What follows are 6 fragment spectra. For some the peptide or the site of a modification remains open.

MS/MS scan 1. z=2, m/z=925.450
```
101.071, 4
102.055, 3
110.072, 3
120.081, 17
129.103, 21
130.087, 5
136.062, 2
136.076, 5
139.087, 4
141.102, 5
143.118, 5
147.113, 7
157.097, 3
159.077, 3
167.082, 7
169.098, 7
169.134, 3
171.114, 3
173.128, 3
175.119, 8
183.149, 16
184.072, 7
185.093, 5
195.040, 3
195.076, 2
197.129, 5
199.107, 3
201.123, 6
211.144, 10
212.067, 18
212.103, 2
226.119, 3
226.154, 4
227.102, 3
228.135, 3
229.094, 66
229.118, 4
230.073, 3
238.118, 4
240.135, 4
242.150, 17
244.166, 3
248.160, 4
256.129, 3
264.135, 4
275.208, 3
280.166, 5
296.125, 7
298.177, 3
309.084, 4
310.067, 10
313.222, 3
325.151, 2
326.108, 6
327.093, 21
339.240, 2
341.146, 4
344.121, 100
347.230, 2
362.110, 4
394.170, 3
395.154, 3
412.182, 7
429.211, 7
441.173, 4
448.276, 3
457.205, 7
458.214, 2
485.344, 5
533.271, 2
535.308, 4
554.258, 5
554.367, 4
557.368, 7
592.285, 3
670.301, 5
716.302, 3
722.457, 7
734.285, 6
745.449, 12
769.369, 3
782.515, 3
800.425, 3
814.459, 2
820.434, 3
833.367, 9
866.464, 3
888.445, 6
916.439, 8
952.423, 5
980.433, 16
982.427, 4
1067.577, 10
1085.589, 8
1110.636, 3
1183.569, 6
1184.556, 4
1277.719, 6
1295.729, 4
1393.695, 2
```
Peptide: NNDIPIPSSS(ph)PLSSITK
Conf.: 75%
Close rivals: NNDIPIPS(ph)SSPLSSITK - 10%; NNDIPIPSS(ph)SPLSSITK - 10%
The peaks do not settle the modification site.
Neutral mass: 1848.885 Da
Identified fragments (top candidate): 129.103 (y_1-H2O); 130.087 (y_1-NH3); 147.113 (y_1); 157.097 (internal-PS-CO); 167.082 (internal-PS-H2O); 173.128 (internal-LS-CO); 183.149 (internal-IP-CO); 185.093 (internal-PS); 201.123 (internal-LS); 211.144 (internal-IP); 212.067 (b_2-NH3); 229.094 (b_2); 229.118 (internal-DI); 248.160 (y_2); 280.166 (internal-IPS-H2O); 298.177 (internal-IPS); 326.108 (b_3-H2O); 327.093 (b_3-NH3); 344.121 (b_3); 429.211 (a_4); 448.276 (y_4); 457.205 (b_4); 535.308 (y_5); 554.258 (b_5); 592.285 (y_11++); 745.449 (y_7); 814.459 (y_8-H3PO4); 916.439 (prec-H2O++); 1085.589 (y_11-H3PO4); 1183.569 (y_11); 1295.729 (y_13-H3PO4); 1393.695 (y_13)

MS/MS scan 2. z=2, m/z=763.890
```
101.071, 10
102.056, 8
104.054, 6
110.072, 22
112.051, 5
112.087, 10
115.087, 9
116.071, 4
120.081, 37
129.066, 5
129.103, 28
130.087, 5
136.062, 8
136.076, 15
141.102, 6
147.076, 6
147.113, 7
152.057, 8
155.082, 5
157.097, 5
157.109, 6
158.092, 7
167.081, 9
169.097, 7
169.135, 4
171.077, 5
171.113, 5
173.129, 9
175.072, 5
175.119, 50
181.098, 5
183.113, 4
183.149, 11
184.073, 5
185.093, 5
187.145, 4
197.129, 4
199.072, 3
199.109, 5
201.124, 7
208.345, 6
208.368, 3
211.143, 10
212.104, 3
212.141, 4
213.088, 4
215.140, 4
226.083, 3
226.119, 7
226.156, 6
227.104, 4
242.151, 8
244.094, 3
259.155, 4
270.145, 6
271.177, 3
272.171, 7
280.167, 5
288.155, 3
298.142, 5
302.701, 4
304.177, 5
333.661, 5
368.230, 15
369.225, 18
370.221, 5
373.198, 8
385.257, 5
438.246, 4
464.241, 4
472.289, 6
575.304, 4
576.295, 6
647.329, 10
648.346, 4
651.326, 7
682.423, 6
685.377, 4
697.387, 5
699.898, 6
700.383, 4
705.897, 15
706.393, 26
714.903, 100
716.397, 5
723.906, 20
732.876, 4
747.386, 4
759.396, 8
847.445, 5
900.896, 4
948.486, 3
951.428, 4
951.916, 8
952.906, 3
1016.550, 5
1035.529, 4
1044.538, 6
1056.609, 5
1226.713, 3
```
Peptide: RFS(ph)SSSLPSLPLR
Conf.: 80%
Neutral mass: 1525.765 Da
Identified fragments: 112.087 (immonium R-NH3); 120.081 (immonium F); 157.109 (y_1-H2O); 158.092 (y_1-NH3); 175.119 (y_1); 270.145 (internal-SSL-H2O); 271.177 (y_2-NH3); 288.155 (internal-SSL); 304.177 (b_2); 368.230 (y_3-NH3); 373.198 (b_3-H3PO4); 385.257 (y_3); 682.423 (y_6); 714.903 (prec-H3PO4++); 747.386 (b_7-H3PO4); 1044.538 (b_10-H3PO4); 1056.609 (y_10)

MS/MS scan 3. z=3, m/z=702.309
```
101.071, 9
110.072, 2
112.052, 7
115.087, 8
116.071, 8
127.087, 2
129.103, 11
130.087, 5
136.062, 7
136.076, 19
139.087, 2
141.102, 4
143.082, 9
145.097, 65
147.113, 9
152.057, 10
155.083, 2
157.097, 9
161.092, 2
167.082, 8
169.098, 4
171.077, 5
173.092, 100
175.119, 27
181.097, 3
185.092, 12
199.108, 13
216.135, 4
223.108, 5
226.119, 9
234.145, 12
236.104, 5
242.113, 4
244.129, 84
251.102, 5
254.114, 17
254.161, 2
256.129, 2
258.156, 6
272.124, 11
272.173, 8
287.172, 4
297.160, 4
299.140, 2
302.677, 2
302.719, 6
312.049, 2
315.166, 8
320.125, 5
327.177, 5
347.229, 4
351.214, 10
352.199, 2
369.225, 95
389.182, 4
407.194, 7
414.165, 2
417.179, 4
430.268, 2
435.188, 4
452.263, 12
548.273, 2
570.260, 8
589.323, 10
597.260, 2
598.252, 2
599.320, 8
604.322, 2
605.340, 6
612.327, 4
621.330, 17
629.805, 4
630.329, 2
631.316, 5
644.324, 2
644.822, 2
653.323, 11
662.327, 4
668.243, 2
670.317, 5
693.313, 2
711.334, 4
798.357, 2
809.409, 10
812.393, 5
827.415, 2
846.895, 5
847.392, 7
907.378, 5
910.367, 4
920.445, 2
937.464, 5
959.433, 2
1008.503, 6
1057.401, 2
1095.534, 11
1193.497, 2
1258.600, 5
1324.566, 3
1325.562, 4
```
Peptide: TAAAPSSYYSAQGYHT(ph)PPR
Conf.: 99%
PTMs: phosphorylation on T16; Backbone bonds with an ion: 8 of 18; Neutral mass: 2103.905 Da
Identified fragments: 101.071 (immonium Q); 110.072 (immonium H); 115.087 (internal-AA-CO); 136.076 (immonium Y); 141.102 (internal-AP-CO); 143.082 (internal-AA); 145.097 (a_2); 155.083 (b_2-H2O); 157.097 (internal-PS-CO); 167.082 (internal-PS-H2O); 169.098 (internal-AP); 173.092 (b_2); 175.119 (y_1); 185.092 (internal-PS); 216.135 (a_3); 223.108 (internal-SY-CO); 226.119 (b_3-H2O); 244.129 (b_3); 251.102 (internal-SY); 254.114 (internal-PSS-H2O); 254.161 (y_2-H2O); 256.129 (internal-APS); 272.124 (internal-PSS); 272.173 (y_2); 287.172 (a_4); 297.160 (b_4-H2O); 315.166 (b_4); 351.214 (y_3-H2O); 352.199 (y_3-NH3); 369.225 (y_3); 414.165 (internal-SYY); 435.188 (internal-PSSY); 452.263 (y_4-H3PO4); 548.273 (y_10-H3PO4++); 589.323 (y_5-H3PO4); 597.260 (y_10++); 598.252 (internal-PSSYY); 629.805 (y_11-H3PO4++); 711.334 (y_12-H3PO4++); 798.357 (y_14-H3PO4++); 809.409 (y_7-H3PO4); 846.895 (y_15-H3PO4++); 847.392 (y_15-H3PO4++ isotope); 907.378 (y_7); 937.464 (y_8-H3PO4); 1008.503 (y_9-H3PO4); 1095.534 (y_10-H3PO4); 1193.497 (y_10); 1258.600 (y_11-H3PO4)

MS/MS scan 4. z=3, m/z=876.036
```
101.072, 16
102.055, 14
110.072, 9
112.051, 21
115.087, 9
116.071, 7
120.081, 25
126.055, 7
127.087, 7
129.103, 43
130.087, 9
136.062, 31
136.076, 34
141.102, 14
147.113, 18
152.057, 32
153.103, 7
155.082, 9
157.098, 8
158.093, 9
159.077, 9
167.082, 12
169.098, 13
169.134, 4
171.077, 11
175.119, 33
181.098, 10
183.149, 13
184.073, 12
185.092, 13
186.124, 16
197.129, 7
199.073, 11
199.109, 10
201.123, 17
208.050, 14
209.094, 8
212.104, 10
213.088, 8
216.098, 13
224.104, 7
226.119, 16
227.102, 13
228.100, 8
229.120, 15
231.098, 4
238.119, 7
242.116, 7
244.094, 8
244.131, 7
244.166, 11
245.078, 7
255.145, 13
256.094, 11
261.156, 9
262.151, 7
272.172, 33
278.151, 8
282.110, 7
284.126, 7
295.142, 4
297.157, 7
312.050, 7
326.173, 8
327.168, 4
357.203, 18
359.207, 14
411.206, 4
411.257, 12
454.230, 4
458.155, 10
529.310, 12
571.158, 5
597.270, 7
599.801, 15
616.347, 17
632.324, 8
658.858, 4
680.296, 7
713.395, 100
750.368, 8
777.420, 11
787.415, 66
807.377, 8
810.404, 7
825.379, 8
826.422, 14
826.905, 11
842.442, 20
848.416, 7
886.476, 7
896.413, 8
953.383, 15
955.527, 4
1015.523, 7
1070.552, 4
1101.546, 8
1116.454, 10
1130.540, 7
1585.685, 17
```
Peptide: KGSEYDGSEYGSES(ph)DLEPSGLSPR
Conf.: 55%
Close rivals: KGSEYDGSEYGS(ph)ESDLEPSGLSPR - 40%
The peaks do not settle the modification site.
Neutral mass: 2625.086 Da
Identified fragments (top candidate): 102.055 (immonium E); 136.076 (immonium Y); 158.093 (y_1-NH3); 169.098 (b_2-NH3); 175.119 (y_1); 186.124 (b_2); 224.104 (internal-PSG-H2O); 242.116 (internal-PSG); 255.145 (b_3-H2O); 272.172 (y_2); 357.203 (y_7++); 359.207 (y_3); 529.310 (y_5); 616.347 (y_6); 680.296 (b_6); 713.395 (y_7); 842.442 (y_8); 896.413 (y_17-H3PO4++); 953.383 (b_9); 955.527 (y_9); 1070.552 (y_10); 1116.454 (b_10)

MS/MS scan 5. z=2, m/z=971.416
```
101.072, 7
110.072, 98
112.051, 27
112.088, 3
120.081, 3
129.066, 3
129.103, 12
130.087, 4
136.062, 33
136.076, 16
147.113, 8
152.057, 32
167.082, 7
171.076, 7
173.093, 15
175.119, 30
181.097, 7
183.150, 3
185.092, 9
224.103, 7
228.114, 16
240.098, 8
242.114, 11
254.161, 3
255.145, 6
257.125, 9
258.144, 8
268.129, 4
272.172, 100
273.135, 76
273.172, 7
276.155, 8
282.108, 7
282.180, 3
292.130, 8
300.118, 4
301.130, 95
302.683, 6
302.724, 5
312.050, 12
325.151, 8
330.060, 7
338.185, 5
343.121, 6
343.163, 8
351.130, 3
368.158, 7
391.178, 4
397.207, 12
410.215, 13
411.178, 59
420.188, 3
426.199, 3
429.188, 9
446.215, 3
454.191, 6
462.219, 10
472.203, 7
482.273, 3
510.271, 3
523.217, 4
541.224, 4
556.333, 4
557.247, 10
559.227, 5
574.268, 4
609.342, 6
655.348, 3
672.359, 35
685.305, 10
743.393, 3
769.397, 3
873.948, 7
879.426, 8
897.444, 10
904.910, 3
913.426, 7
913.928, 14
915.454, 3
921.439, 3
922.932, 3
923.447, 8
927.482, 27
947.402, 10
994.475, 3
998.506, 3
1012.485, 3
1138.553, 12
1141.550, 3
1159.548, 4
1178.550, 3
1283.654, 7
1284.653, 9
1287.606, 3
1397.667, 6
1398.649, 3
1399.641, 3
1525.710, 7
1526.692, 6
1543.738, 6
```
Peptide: HYQQQFDQNLNSS(ph)PR
Conf.: 95%
Close rivals: HYQQQFDQNLNS(ph)SPR - 5%
The peaks do not settle the modification site.
PTMs: phosphorylation on S13; Backbone bonds with an ion: 7 of 14; Neutral mass: 1940.817 Da
Identified fragments (top candidate): 101.072 (immonium Q); 110.072 (immonium H); 112.088 (immonium R-NH3); 120.081 (immonium F); 136.076 (immonium Y); 175.119 (y_1); 254.161 (y_2-H2O); 255.145 (y_2-NH3); 257.125 (internal-QQ); 272.172 (y_2); 273.135 (a_2); 292.130 (internal-YQ); 301.130 (b_2); 411.178 (b_3-H2O); 420.188 (internal-YQQ); 429.188 (b_3); 557.247 (b_4); 655.348 (y_6-H3PO4); 685.305 (b_5); 769.397 (y_7-H3PO4); 947.402 (b_7); 1012.485 (y_9-H3PO4); 1159.548 (y_10-H3PO4); 1287.606 (y_11-H3PO4); 1543.738 (y_13-H3PO4)

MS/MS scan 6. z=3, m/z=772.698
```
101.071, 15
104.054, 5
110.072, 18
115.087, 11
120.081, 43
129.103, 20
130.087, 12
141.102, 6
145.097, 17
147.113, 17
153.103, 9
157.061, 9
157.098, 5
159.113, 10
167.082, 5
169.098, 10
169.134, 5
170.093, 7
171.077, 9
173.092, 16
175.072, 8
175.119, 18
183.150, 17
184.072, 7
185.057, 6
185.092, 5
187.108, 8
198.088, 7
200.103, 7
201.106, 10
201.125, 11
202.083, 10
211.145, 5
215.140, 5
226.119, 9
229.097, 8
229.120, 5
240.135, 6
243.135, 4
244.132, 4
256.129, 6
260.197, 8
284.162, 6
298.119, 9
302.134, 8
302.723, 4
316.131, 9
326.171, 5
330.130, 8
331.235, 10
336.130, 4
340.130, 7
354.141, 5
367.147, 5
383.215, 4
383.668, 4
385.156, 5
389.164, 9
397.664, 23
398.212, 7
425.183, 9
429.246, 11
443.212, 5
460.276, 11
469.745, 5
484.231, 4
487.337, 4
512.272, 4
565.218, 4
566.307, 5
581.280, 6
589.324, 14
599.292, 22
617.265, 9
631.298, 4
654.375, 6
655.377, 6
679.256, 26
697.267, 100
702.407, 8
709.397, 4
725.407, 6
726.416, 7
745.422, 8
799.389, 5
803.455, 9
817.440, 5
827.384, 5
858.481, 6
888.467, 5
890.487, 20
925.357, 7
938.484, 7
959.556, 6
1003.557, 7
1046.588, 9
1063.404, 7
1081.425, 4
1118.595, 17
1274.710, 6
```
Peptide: RTS(ph)ASNPMSSVDLSTIEEALK
Conf.: 65%
Close rivals: RT(ph)SASNPMSSVDLSTIEEALK - 30%
The peaks do not settle the modification site.
Neutral mass: 2315.072 Da
Identified fragments (top candidate): 104.054 (immonium M); 129.103 (y_1-H2O); 130.087 (y_1-NH3); 147.113 (y_1); 260.197 (y_2); 302.134 (internal-SVD); 316.131 (internal-PMS); 330.130 (internal-EEA); 331.235 (y_3); 340.130 (b_6-H2O++); 389.164 (internal-SSVD); 397.664 (b_7++); 398.212 (b_4-H3PO4); 443.212 (internal-IEEA); 460.276 (y_4); 565.218 (b_5-H2O); 589.324 (y_5); 599.292 (b_6-H3PO4); 617.265 (internal-PMSSVD); 679.256 (b_6-H2O); 697.267 (b_6); 702.407 (y_6); 803.455 (y_7); 827.384 (b_8-H3PO4); 890.487 (y_8); 925.357 (b_8); 1003.557 (y_9); 1081.425 (b_10-H2O); 1118.595 (y_10)

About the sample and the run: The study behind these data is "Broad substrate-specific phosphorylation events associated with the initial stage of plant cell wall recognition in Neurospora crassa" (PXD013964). Organism of origin: Neurospora crassa. The protease used was trypsin. Instrument: Q Exactive.